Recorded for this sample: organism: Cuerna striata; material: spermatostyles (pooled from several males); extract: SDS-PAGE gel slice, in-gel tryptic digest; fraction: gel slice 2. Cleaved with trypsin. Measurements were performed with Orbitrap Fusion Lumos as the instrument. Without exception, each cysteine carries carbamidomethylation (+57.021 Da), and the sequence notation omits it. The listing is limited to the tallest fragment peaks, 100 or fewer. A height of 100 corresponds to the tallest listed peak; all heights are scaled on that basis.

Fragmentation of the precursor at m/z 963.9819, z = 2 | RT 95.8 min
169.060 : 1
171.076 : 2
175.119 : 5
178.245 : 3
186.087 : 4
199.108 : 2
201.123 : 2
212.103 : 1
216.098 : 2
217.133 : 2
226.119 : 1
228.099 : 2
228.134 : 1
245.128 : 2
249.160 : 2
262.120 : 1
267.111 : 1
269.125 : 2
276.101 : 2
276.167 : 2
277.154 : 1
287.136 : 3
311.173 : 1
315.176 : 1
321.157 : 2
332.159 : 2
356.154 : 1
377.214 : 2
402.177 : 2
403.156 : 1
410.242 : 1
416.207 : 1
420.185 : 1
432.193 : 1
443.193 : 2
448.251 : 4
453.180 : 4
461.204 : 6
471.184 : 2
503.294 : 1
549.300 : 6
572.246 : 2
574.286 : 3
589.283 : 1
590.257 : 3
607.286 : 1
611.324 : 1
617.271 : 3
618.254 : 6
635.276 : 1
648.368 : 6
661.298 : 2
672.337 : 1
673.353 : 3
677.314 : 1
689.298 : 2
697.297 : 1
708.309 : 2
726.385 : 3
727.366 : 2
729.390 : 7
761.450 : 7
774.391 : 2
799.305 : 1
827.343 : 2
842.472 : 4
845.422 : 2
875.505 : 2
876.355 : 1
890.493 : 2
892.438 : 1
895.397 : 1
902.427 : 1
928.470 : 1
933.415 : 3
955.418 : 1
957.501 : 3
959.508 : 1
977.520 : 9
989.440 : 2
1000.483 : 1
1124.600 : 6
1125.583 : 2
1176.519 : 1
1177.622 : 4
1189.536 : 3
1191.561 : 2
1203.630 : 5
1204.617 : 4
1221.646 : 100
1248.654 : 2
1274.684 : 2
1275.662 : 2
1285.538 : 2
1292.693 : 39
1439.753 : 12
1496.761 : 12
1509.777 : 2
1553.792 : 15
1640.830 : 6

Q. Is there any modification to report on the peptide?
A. No modifications to list.

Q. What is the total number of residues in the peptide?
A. Peptide length = 19 residues.

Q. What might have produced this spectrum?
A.
#1 ANTSGGFAPFSEIVTATTR (confident)

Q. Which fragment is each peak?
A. 169.060 (b2-NH3); 175.119 (y1); 186.087 (b2); 201.123 (int VT); 216.098 (int NT); 217.133 (int PF-CO); 245.128 (int PF); 262.120 (int GGF); 269.125 (b3-H2O); 276.167 (y2); 287.136 (b3); 332.159 (int PFS); 356.154 (b4-H2O); 377.214 (y3); 448.251 (y4); 461.204 (int PFSE); 471.184 (b6-NH3); 549.300 (y5); 574.286 (int PFSEI); 607.286 (a7); 611.324 (y11^2+); 617.271 (b7-H2O); 618.254 (b7-NH3); 635.276 (b7); 648.368 (y6); 673.353 (int PFSEIV); 761.450 (y7); 890.493 (y8); 928.470 (y18^2+); 933.415 (b10-NH3); 959.508 (y9-H2O); 977.520 (y9); 1124.600 (y10); 1203.630 (y11-H2O); 1204.617 (y11-NH3); 1221.646 (y11); 1274.684 (y12-H2O); 1275.662 (y12-NH3); 1292.693 (y12); 1439.753 (y13); 1496.761 (y14); 1553.792 (y15); 1640.830 (y16)

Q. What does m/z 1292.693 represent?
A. The peak at m/z 1292.693 is assigned to y12, which represents the last 12 residues (APFSEIVTATTR), charge 1+.

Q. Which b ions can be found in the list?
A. b2, b3 and b7.

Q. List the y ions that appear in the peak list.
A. y1, y2, y3, y4, y5, y6, y7, y8, y9, y10, y11, y12, y13, y14, y15, y16 and y18.